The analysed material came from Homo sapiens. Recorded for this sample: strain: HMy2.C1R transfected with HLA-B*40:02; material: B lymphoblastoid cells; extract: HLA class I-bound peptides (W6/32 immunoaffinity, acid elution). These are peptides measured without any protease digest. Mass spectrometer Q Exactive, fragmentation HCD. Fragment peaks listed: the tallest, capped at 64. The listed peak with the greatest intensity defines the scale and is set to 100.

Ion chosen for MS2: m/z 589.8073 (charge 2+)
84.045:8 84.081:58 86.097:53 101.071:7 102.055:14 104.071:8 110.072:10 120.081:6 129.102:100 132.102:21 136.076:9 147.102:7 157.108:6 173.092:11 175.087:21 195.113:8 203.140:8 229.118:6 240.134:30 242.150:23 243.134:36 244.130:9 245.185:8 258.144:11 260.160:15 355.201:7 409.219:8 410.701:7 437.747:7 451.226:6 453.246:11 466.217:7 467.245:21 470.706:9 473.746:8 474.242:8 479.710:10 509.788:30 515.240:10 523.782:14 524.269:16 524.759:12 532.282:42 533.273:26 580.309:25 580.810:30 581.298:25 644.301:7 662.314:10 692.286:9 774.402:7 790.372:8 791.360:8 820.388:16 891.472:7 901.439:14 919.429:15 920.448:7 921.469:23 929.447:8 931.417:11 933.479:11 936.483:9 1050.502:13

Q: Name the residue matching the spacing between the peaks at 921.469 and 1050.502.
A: The two peaks differ by 129.033; this matches glutamate (E), residue mass 129.043.

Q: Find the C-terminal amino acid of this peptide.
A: Leucine or isoleucine [L/I].

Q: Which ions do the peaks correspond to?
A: {"84.045": "imm E-18", "84.081": "imm K-17", "86.097": "imm L/I", "101.071": "imm Q", "102.055": "imm E", "120.081": "imm F", "132.102": "y1", "240.134": "b2-18", "242.150": "y2-18", "243.134": "y2-17", "258.144": "b2", "260.160": "y2", "410.701": "b7^2", "451.226": "b8-18^2", "524.269": "b9^2", "580.810": "prec-18^2", "581.298": "prec-17^2", "692.286": "b6", "774.402": "y7", "820.388": "b7", "901.439": "b8-18", "921.469": "y8", "1050.502": "y9"}

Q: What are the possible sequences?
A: KEFGDDKVQL, probability 99%

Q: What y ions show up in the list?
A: y1, y2, y7, y8 and y9.